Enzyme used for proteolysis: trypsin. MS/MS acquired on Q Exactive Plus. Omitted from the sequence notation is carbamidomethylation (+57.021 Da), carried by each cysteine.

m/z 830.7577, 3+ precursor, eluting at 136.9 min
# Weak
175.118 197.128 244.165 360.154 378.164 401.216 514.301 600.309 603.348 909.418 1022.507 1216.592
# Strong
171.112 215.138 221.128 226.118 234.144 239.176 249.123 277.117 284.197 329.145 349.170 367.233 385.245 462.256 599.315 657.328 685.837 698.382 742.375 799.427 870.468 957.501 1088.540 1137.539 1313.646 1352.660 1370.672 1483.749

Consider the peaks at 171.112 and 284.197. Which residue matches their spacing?
Peak-to-peak difference 113.085; matches leucine or isoleucine (L/I), residue mass 113.084.

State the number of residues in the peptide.
Number of residues: 24.

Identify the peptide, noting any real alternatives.
GLLTFETSSALGPQMSATVHLDSK
Conf.: 0.99

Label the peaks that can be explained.
171.112 b2; 197.128 int(LT-18); 215.138 int(LT); 221.128 int(TF-28); 226.118 int(PQ); 234.144 y2; 249.123 int(TF); 277.117 int(FE); 284.197 b3; 349.170 y3; 360.154 int(TFE-18); 367.233 b4-18; 378.164 int(TFE); 385.245 b4; 462.256 y4; 514.301 b5-18; 599.315 y5; 657.328 y12^2; 685.837 y13^2; 698.382 y6; 742.375 y14^2; 799.427 y7; 870.468 y8; 957.501 y9; 1088.540 y10; 1216.592 y11; 1313.646 y12; 1352.660 y13-18; 1370.672 y13; 1483.749 y14

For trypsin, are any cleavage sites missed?
No site was missed.

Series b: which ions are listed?
b2, b3 and b4.